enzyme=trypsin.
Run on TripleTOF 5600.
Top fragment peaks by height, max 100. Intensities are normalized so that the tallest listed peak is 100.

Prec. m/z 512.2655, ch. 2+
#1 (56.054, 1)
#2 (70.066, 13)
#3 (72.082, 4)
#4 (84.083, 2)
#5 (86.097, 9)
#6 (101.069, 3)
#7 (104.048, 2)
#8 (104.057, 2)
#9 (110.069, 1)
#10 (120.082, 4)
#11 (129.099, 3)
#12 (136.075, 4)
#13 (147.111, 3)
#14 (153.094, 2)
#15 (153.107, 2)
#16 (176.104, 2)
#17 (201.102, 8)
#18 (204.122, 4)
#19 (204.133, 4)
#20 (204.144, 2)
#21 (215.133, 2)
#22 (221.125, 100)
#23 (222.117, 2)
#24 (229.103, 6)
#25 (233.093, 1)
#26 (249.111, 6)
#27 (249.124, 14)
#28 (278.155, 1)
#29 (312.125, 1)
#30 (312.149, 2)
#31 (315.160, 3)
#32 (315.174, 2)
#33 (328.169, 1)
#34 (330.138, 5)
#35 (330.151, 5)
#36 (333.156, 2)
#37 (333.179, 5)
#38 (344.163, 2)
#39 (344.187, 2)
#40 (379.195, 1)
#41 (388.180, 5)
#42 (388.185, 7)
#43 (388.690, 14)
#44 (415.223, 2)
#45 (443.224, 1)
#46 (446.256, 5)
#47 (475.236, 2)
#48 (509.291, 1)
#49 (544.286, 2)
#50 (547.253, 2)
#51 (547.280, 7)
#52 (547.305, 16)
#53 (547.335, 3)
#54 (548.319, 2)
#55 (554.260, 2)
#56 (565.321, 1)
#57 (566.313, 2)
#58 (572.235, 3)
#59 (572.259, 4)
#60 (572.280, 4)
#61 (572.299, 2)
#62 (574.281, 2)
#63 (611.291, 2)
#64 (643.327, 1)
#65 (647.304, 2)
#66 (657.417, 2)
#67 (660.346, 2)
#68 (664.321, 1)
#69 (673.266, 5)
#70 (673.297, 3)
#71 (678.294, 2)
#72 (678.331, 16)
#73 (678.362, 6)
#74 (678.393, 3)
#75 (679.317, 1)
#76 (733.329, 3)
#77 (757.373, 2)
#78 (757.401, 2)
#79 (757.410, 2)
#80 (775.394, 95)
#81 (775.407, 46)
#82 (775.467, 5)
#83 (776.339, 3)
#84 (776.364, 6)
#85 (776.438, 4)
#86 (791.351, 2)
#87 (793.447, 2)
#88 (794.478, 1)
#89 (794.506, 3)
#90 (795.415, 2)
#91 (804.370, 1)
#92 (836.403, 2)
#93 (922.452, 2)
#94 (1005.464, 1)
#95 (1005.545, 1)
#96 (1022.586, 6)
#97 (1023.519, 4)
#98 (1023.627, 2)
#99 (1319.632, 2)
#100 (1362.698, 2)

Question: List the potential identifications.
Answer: TFPMTLEGK - high, 99%

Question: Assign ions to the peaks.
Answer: 147.111 (y1), 204.133 (y2), 333.179 (y3), 446.256 (y4), 547.305 (y5), 678.362 (y6), 775.407 (y7), 922.452 (y8), 249.124 (b2), 129.099 (y1-H2O), 315.160 (y3-H2O), 660.346 (y6-H2O), 757.401 (y7-H2O), 379.195 (y7-H2O++), 328.169 (b3-H2O), 221.125 (a2), 1023.519 (prec), 201.102 (internal PM-CO), 215.133 (internal TL), 229.103 (internal PM), 233.093 (internal MT), 330.151 (internal PMT), 443.224 (internal PMTL), 572.280 (internal PMTLE), 70.066 (immonium P), 84.083 (immonium K-NH3), 86.097 (immonium L/I), 120.082 (immonium F)

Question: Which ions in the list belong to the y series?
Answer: y1, y2, y3, y4, y5, y6, y7 and y8.

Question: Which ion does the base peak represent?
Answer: The peak at m/z 221.125 is assigned to a2, which represents the first 2 residues (TF), charge 1+, minus CO.

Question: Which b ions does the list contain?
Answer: b2.